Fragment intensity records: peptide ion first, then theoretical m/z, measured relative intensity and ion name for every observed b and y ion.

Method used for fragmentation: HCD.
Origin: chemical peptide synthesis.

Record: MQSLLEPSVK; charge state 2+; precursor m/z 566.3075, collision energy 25
147.11 3 y1
246.18 1 y2
260.11 52 b2
333.21 1 y3
336.70 1 y6 2+
347.14 11 b3
393.24 1 y7 2+
430.27 23 y4
460.22 3 b4
500.79 6 y9 2+
559.31 12 y5
573.31 2 b5
672.39 23 y6
702.35 2 b6
785.48 16 y7
872.51 100 y8
985.50 1 b9
1000.57 7 y9

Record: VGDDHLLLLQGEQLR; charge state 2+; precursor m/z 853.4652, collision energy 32
175.12 37 y1
524.21 59 b5
602.33 42 y5
637.29 56 b6
730.38 48 y6
750.38 48 b7
843.47 52 y7
863.46 25 b8
956.55 75 y8
1069.64 100 y9
1182.72 41 y10

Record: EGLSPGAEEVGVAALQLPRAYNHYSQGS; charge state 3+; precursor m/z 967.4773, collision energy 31
187.07 90 b2
291.13 16 y3
300.16 66 b3
378.16 21 y4
387.19 35 b4
541.23 27 y5
612.30 16 b7
640.29 43 y11 2+
678.28 37 y6
760.87 8 y13 2+
792.33 12 y7
817.41 13 y14 2+
852.93 16 y15 2+
888.44 47 y16 2+
937.98 18 y17 2+
966.49 80 y18 2+
969.45 7 b10
973.52 7 b20 2+
1016.02 35 y19 2+
1026.43 7 y9
1055.05 10 b21 2+
1080.55 28 y20 2+
1145.07 19 y21 2+
1180.59 13 y22 2+
1209.10 20 y23 2+
1257.62 66 y24 2+
1267.62 9 b14
1279.58 100 y11
1392.67 33 y12
1520.72 32 y13
1633.81 16 y14
1704.85 20 y15
1775.88 27 y16
1931.97 14 y18

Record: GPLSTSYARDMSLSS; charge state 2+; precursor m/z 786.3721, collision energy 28
106.05 7 y1
155.08 100 b2
193.08 62 y2
268.17 53 b3
306.17 9 y3
355.20 31 b4
456.25 9 b5
524.76 7 b10 2+
543.28 6 b6
590.28 5 b11 2+
633.79 28 b12 2+
690.33 24 b13 2+
733.85 25 b14 2+
777.38 25 b8
795.37 19 y7
866.40 38 y8
933.48 7 b9
1029.47 47 y9
1048.51 13 b10
1116.50 76 y10
1179.55 31 b11
1217.55 64 y11
1266.58 39 b12
1304.58 93 y12
1379.66 32 b13
1417.66 20 y13

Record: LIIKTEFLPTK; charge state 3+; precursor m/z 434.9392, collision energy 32
147.11 19 y1
173.11 4 y3 2+
227.18 18 b2
229.65 1 y4 2+
248.16 17 y2
340.26 1 b3
345.21 100 y3
458.30 13 y4
468.35 1 b4
482.28 35 y8 2+
528.33 1 b9 2+
538.82 11 y9 2+
569.40 1 b5
595.36 5 y10 2+
605.37 11 y5
698.44 4 b6
734.41 12 y6
835.46 67 y7
845.51 6 b7
958.60 1 b8
963.55 20 y8
1076.64 2 y9

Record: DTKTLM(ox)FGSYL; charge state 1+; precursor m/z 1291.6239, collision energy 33
295.17 19 y2
345.18 45 b3
382.20 9 y3
446.22 100 b4
559.31 81 b5
586.29 39 y5
706.34 54 b6
733.32 33 y6
853.41 22 b7
910.43 15 b8
997.47 29 b9
1075.55 13 y9
1160.53 20 b10
1176.60 20 y10

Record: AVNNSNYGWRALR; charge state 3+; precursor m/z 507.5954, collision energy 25
171.11 10 b2
175.12 1 y1
285.16 2 b3
351.21 1 y5 2+
379.72 1 y6 2+
399.20 1 b4
461.26 1 y7 2+
486.23 1 b5
518.28 3 y8 2+
561.79 10 y9 2+
618.82 16 y10 2+
675.84 100 y11 2+
725.37 2 y12 2+

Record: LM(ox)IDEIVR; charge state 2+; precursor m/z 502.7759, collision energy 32
175.12 11 y1
261.13 29 b2
274.19 5 y2
372.72 1 y6 2+
374.21 2 b3
387.27 8 y3
446.23 5 y7 2+
489.24 1 b4
516.31 25 y4
618.28 1 b5
631.34 45 y5
744.43 100 y6
891.46 12 y7

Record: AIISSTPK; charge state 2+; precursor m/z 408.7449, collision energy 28
147.11 7 y1
185.13 33 b2
244.17 23 y2
298.21 3 b3
316.68 8 y6 2+
345.21 3 y3
373.23 2 y7 2+
432.25 5 y4
519.28 42 y5
573.32 2 b6
632.36 100 y6
745.45 1 y7

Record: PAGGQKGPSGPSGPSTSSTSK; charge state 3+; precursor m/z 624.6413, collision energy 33
147.11 7 y1
169.10 41 b2
226.12 8 b3
234.14 14 y2
283.14 4 b4
298.66 1 b7 2+
335.19 7 y3
347.19 4 b8 2+
390.70 2 b9 2+
397.70 18 y8 2+
411.20 11 b5
419.21 6 b10 2+
422.22 8 y4
426.21 5 y9 2+
467.74 4 b11 2+
509.26 11 y5
511.26 8 b12 2+
518.25 24 y11 2+
539.29 8 b6
539.77 10 b13 2+
546.76 6 y12 2+
596.32 7 b7
610.30 11 y6
631.81 1 b15 2+
638.80 6 y14 2+
667.32 8 y15 2+
682.33 1 b16 2+
693.37 1 b8
697.34 11 y7
725.85 1 b17 2+
731.36 14 y16 2+
780.40 7 b9
794.39 34 y8
795.39 14 y17 2+
823.90 7 y18 2+
837.42 20 b10
851.41 29 y9
852.41 100 y19 2+
887.93 82 y20 2+
938.44 20 y10
1021.51 3 b12
1035.50 14 y11
1078.53 6 b13
1092.52 10 y12
1179.55 5 y13
1276.60 9 y14
1333.62 15 y15
1461.72 1 y16

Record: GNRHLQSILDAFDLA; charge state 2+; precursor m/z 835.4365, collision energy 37
203.14 16 y2
328.17 18 b3
397.21 60 b7 2+
453.75 54 b8 2+
465.23 25 b4
465.23 25 y4
510.29 31 b9 2+
567.80 100 b10 2+
578.32 13 b5
603.32 30 b11 2+
706.37 15 b6
734.37 15 b13 2+
793.41 28 b7
906.49 26 b8
1134.60 53 b10
1205.64 19 b11
1205.64 19 y11